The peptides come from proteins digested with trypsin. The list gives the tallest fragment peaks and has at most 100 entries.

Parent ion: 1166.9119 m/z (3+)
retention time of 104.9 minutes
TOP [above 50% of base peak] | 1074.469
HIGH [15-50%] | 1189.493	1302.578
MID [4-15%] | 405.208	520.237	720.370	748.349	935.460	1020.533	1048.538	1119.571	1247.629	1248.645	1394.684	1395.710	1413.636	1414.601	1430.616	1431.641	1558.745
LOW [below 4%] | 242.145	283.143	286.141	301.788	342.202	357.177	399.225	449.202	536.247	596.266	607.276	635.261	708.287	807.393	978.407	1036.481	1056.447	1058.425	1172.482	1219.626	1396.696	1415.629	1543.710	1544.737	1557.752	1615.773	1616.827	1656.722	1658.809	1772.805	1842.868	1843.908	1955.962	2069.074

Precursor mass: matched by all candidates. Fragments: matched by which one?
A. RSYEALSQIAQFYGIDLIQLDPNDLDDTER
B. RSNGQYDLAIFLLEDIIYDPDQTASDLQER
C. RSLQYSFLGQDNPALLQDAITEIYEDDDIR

Candidate A: RSYEALSQIAQFYGIDLIQLDPNDLDDTER.

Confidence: secure
Matched peaks: {"286.141": "int(GID)", "342.202": "int(IDL)", "357.177": "int(QLD)", "399.225": "int(GIDL)", "405.208": "y3", "449.202": "int(YGID)", "520.237": "y4", "536.247": "b4", "607.276": "b5", "635.261": "y5", "720.370": "b6", "748.349": "y6", "807.393": "b7", "935.460": "b8", "1048.538": "b9", "1056.447": "y9-H2O", "1074.469": "y9", "1119.571": "b10", "1172.482": "y10-NH3", "1189.493": "y10", "1247.629": "b11", "1302.578": "y11", "1394.684": "b12", "1413.636": "y12-NH3", "1430.616": "y12", "1543.710": "y13", "1557.752": "b13", "1558.745": "b13 isotope", "1842.868": "b16", "1955.962": "b17", "2069.074": "b18"}